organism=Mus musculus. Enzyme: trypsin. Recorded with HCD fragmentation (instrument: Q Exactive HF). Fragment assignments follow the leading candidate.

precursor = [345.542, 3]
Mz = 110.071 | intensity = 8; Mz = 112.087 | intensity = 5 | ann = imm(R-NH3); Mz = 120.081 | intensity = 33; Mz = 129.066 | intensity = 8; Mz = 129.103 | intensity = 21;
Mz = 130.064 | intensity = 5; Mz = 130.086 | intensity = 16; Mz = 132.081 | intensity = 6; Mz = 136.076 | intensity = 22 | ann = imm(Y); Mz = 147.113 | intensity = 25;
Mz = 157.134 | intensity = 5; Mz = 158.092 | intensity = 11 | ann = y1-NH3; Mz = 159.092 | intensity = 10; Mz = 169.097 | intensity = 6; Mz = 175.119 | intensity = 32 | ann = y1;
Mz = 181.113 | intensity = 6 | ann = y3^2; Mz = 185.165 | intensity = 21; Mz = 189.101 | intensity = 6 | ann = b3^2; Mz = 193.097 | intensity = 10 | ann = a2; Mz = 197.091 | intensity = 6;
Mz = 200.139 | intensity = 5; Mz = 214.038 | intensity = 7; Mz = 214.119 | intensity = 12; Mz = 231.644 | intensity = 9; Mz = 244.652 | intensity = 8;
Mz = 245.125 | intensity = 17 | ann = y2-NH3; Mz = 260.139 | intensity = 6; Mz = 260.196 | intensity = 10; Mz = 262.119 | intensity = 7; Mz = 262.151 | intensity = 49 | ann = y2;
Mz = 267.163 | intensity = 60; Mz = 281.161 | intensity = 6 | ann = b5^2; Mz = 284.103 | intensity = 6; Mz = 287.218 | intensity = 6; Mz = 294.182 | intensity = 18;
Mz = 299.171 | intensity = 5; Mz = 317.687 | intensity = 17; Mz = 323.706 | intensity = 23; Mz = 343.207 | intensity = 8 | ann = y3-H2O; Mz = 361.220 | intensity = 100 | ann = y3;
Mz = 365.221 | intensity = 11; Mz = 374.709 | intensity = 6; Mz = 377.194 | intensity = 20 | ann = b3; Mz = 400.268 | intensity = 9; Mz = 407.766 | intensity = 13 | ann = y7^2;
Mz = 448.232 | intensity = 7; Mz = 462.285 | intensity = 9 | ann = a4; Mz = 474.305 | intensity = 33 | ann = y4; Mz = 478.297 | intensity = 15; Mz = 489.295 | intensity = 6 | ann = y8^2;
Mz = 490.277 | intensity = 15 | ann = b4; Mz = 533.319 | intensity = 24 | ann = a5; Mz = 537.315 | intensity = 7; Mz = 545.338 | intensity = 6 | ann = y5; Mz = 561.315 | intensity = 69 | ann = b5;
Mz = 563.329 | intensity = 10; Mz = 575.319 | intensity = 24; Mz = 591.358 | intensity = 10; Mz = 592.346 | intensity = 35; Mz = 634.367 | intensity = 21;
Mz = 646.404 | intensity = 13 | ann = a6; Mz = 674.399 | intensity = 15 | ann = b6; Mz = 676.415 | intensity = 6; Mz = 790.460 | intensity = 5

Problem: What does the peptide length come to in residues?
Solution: Number of residues: 9.

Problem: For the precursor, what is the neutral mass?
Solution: By the relation M = (m/z − 1.00728) × 3, M is 1033.604 Da.

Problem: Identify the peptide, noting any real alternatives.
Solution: {"GYRLAIVSR": "firm, 99%"}
Probable second peptide in the scan: VFNLYPRK (3+), giving 147.113 y1; 400.268 y3; 563.329 y4; 676.415 y5; 790.460 y6